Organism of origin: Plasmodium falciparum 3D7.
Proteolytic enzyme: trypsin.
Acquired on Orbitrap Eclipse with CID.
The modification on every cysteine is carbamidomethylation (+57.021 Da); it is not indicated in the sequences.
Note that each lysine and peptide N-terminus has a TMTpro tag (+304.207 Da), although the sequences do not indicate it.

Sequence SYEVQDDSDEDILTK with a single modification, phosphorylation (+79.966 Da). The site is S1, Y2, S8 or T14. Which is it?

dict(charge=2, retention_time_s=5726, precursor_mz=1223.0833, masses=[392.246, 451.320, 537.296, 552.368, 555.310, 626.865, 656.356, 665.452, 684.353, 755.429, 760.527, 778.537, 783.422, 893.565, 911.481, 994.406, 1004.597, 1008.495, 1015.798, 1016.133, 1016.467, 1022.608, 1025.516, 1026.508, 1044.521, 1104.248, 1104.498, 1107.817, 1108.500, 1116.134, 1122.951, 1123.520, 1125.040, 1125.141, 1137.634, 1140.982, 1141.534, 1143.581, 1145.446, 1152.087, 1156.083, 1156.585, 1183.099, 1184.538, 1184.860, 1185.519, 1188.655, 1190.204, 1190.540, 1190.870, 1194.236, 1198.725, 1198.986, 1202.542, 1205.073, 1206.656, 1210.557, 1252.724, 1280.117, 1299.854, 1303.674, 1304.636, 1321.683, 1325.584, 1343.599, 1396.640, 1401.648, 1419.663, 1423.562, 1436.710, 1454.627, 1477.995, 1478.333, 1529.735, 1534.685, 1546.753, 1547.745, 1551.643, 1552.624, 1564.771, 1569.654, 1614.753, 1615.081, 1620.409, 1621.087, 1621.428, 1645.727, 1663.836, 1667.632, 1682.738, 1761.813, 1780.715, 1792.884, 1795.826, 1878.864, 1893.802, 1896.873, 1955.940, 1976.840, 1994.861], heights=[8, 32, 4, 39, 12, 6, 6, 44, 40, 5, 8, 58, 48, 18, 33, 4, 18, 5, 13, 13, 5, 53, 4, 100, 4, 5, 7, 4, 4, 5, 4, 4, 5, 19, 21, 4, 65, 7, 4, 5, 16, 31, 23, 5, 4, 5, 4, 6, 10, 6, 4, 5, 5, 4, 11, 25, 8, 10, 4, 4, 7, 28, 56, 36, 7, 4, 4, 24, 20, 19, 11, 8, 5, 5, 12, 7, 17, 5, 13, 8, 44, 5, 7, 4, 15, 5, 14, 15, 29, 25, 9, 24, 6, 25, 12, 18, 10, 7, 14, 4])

Answer: S8 (SYEVQDDS[Phospho]DEDILTK). Checked against b4 at 783.422, b6 at 1026.508 and b7 at 1141.534: S8 fits, no fit for Y2. The ions y3 at 665.452, y4 at 778.537 and y6 at 1022.608 fit S8 and not T14. The ions b4 at 783.422, b6 at 1026.508 and b7 at 1141.534 fit S8 and not S1.

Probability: 0.99
Peak labels: b1 (392.246), y1 (451.320), b2-H2O (537.296), y2 (552.368), b2 (555.310), a3 (656.356), y3 (665.452), b3 (684.353), a4 (755.429), y4-H2O (760.527), y4 (778.537), b4 (783.422), y5 (893.565), b5 (911.481), y6-H2O (1004.597), b6-H2O (1008.495), y6 (1022.608), b6 (1026.508), b7-H2O (1123.520), y7 (1137.634), b7 (1141.534), y8-H3PO4 (1206.656), b8-H3PO4 (1210.557), y8 (1304.636), y9-H3PO4 (1321.683), b9-H3PO4 (1325.584), y9-H2O (1401.648), y9 (1419.663), b9 (1423.562), y10-H3PO4 (1436.710), b10-H3PO4 (1454.627), y10 (1534.685), y11-H3PO4 (1564.771), b11-H3PO4 (1569.654), y11-NH3 (1645.727), y12-H3PO4 (1663.836), b11 (1667.632), b12-H3PO4 (1682.738), y12 (1761.813), b12 (1780.715), y13-H3PO4 (1792.884), b13-H3PO4 (1795.826), b13 (1893.802), b14-H3PO4 (1896.873), y14-H3PO4 (1955.940), b14-H2O (1976.840), b14 (1994.861)